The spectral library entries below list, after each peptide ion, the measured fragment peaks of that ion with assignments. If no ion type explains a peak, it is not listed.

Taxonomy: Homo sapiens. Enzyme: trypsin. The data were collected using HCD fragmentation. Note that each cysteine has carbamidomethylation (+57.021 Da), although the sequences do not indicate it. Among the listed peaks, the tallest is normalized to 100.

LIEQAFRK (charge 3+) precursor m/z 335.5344
- mass=120.08, height=11 (F immonium)
- mass=129.10, height=28 (y1-18)
- mass=130.09, height=8 (y1-17)
- mass=147.11, height=8 (y1)
- mass=199.18, height=43 (a2)
- mass=215.14, height=27 (IE-28 internal)
- mass=243.13, height=10 (IE internal)
- mass=303.21, height=5 (y2)
- mass=316.68, height=7 (y5-17^2+)
- mass=325.19, height=7 (y5^2+)
- mass=380.71, height=100 (y6-18^2+)
- mass=389.71, height=22 (y6^2+)
- mass=446.25, height=58 (y7^2+)
- mass=450.28, height=30 (y3)
- mass=521.32, height=49 (y4)
- mass=649.37, height=59 (y5)
- mass=778.42, height=29 (y6)
Confidence in the match: near certain, 99%

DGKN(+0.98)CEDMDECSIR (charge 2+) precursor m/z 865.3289
- mass=175.12, height=15 (y1)
- mass=186.12, height=18 (GK internal)
- mass=244.13, height=3 (KN(+0.98) internal)
- mass=248.07, height=5 (CS internal)
- mass=276.07, height=5 (N(+0.98)C internal)
- mass=283.14, height=41 (b3-18)
- mass=288.20, height=4 (y2)
- mass=301.15, height=32 (b3)
- mass=375.24, height=8 (y3)
- mass=398.17, height=7 (b4-18)
- mass=405.11, height=3 (N(+0.98)CE internal)
- mass=416.18, height=57 (b4)
- mass=535.27, height=14 (y4)
- mass=576.21, height=11 (b5)
- mass=657.74, height=3 (y10^2+)
- mass=664.31, height=34 (y5)
- mass=705.25, height=11 (b6)
- mass=770.29, height=3 (y12-18^2+)
- mass=770.80, height=4 (y12-17^2+)
- mass=798.80, height=4 (y13-18^2+)
- mass=799.31, height=5 (y13-18^2+ M+1)
- mass=807.81, height=57 (y13^2+)
- mass=820.27, height=13 (b7)
- mass=856.32, height=34 (precursor-18^2+)
- mass=910.38, height=29 (y7)
- mass=951.32, height=5 (b8)
- mass=1025.40, height=26 (y8)
- mass=1066.34, height=11 (b9)
- mass=1154.45, height=32 (y9)
- mass=1195.39, height=5 (b10)
- mass=1314.48, height=54 (y10)
- mass=1411.49, height=7 (y11-18)
- mass=1412.49, height=8 (y11-17)
- mass=1429.50, height=100 (y11)
Confidence in the match: near certain, 99%

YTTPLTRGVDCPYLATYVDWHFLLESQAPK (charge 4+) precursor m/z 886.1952
- mass=136.08, height=100 (Y immonium)
- mass=147.11, height=10 (y1)
- mass=159.09, height=15 (W immonium)
- mass=233.13, height=26 (PY-28 internal)
- mass=237.12, height=54 (a2)
- mass=244.17, height=57 (y2)
- mass=247.11, height=63 (b2-18)
- mass=261.12, height=9 (PY internal)
- mass=265.12, height=44 (b2)
- mass=315.20, height=10 (y3)
- mass=348.16, height=58 (b3-18)
- mass=530.30, height=17 (y5)
- mass=585.32, height=16 (y10^2+)
- mass=659.33, height=19 (y6)
- mass=735.88, height=16 (y12^2+)
- mass=762.86, height=12 (b13^2+)
- mass=772.42, height=22 (y7)
- mass=785.41, height=11 (y13^2+)
- mass=866.94, height=19 (y14^2+)
- mass=917.47, height=27 (y15^2+)
- mass=952.98, height=84 (y16^2+)
- mass=1000.53, height=17 (y17-18^2+)
- mass=1009.51, height=36 (y17^2+)
- mass=1010.02, height=49 (y17^2+ M+1)
- mass=1032.57, height=34 (y9)
- mass=1059.53, height=84 (y27^3+)
- mass=1091.06, height=19 (y18^2+)
- mass=1093.22, height=44 (y28^3+)
- mass=1169.63, height=20 (y10)
- mass=1264.61, height=22 (b11)
- mass=1470.76, height=24 (y12)
Confidence in the match: near certain, 99%

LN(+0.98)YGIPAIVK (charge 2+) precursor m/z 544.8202
- mass=129.10, height=13 (y1-18)
- mass=130.09, height=7 (y1-17)
- mass=136.08, height=52 (Y immonium)
- mass=141.10, height=4 (PA-28 internal)
- mass=143.12, height=6 (GI-28 internal)
- mass=147.11, height=16 (y1)
- mass=169.10, height=15 (PA internal)
- mass=171.11, height=6 (GI internal)
- mass=201.12, height=3 (a2)
- mass=229.12, height=35 (b2)
- mass=246.18, height=13 (y2)
- mass=251.10, height=37 (N(+0.98)Y-28 internal)
- mass=268.17, height=3 (GIP internal)
- mass=279.10, height=7 (N(+0.98)Y internal)
- mass=282.18, height=29 (IPA internal)
- mass=336.12, height=20 (N(+0.98)YG internal)
- mass=339.20, height=9 (GIPA internal)
- mass=359.27, height=7 (y3)
- mass=364.19, height=21 (a3)
- mass=381.25, height=16 (PAIV internal)
- mass=421.21, height=11 (a4)
- mass=430.30, height=3 (y4)
- mass=431.19, height=7 (b4-18)
- mass=449.20, height=7 (b4)
- mass=527.36, height=100 (y5)
- mass=640.44, height=7 (y6)
- mass=697.46, height=64 (y7)
- mass=730.38, height=5 (b7)
- mass=860.53, height=19 (y8)
- mass=975.55, height=42 (y9)
Confidence in the match: near certain, 99%

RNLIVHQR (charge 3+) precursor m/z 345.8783
- mass=110.07, height=36 (H immonium)
- mass=112.09, height=3 (R-17 immonium)
- mass=157.11, height=2 (y1-18)
- mass=158.09, height=1 (y1-17)
- mass=175.12, height=21 (y1)
- mass=220.62, height=39 (y3^2+)
- mass=237.13, height=3 (VH internal)
- mass=243.16, height=1 (a2)
- mass=249.16, height=2 (b4^2+)
- mass=266.12, height=3 (HQ internal)
- mass=270.16, height=10 (y4^2+)
- mass=271.15, height=22 (b2)
- mass=285.17, height=2 (y2-18)
- mass=286.15, height=7 (y2-17)
- mass=303.18, height=36 (y2)
- mass=326.70, height=1 (y5^2+)
- mass=340.20, height=4 (precursor-17^3+)
- mass=356.24, height=25 (a3)
- mass=365.19, height=2 (VHQ internal)
- mass=367.21, height=2 (b3-17)
- mass=367.23, height=2 (b6^2+)
- mass=384.24, height=100 (b3)
- mass=423.21, height=6 (y3-17)
- mass=440.24, height=87 (y3)
- mass=469.32, height=16 (a4)
- mass=480.29, height=3 (b4-17)
- mass=497.32, height=58 (b4)
- mass=522.28, height=4 (y4-17)
- mass=539.31, height=70 (y4)
- mass=568.39, height=17 (a5)
- mass=579.36, height=1 (b5-17)
- mass=596.39, height=30 (b5)
- mass=652.39, height=6 (y5)
- mass=733.45, height=1 (b6)
- mass=879.51, height=1 (y7)
Confidence in the match: near certain, 99%